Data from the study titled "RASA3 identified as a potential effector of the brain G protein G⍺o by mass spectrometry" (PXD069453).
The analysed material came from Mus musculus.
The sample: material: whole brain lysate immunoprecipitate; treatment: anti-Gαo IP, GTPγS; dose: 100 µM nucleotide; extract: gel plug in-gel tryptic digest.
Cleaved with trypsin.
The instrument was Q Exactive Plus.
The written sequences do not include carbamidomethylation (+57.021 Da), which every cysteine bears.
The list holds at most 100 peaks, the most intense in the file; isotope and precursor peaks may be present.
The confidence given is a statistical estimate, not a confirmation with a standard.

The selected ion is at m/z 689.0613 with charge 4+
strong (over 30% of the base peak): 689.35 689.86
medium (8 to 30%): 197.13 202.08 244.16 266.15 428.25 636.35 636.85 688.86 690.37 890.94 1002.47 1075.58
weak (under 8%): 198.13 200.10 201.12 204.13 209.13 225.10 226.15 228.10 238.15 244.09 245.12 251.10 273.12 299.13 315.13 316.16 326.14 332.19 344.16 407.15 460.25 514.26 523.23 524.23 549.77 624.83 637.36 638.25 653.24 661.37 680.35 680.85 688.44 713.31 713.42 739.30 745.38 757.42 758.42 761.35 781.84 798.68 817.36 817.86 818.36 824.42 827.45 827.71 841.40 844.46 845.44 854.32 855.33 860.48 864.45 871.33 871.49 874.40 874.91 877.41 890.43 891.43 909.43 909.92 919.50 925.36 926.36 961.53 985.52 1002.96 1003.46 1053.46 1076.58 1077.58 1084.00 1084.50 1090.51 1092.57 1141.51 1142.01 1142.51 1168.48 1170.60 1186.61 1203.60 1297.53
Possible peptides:
1. SGGAAQDYWALAHKEDKADTDTSCR (confident)
Chemical formula: C114H173N35O43S
Theoretical neutral mass: 2752.2147 Da
Precursor mass error: +0.5 ppm
Bond coverage: 18 of 24
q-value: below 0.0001
Measured neutral mass: 2752.216 Da
Fragment annotation: b3 202.08 | y17++ 1002.47 | y4 523.23 | y8 925.36 | b4 273.12 | y6 739.30 | a4 245.12 | y16++ 909.43 | y13++ 781.84 | y14++ 13C 817.86 | y7 854.32 | internal GAA 200.10 | y14++ 817.36 | y19++ 1141.51 | internal AQD 315.13 | y19++ 13C 1142.01 | y11 1297.53 | y19+++ 761.35 | b5 344.16 | b5-H2O 326.14 | y17++ 13C 1002.96 | y19++ 13C2 1142.51 | y10 1168.48 | y8 13C 926.36 | y17++ 13C2 1003.46 | y18++ 13C 1084.50 | y21+++ 827.71 | y18++ 1084.00 | y9 1053.46 | internal QDY 407.15 | a5 316.16 | y12++ 713.31 | y7 13C 855.33 | y14++ 13C2 818.36 | y5 638.25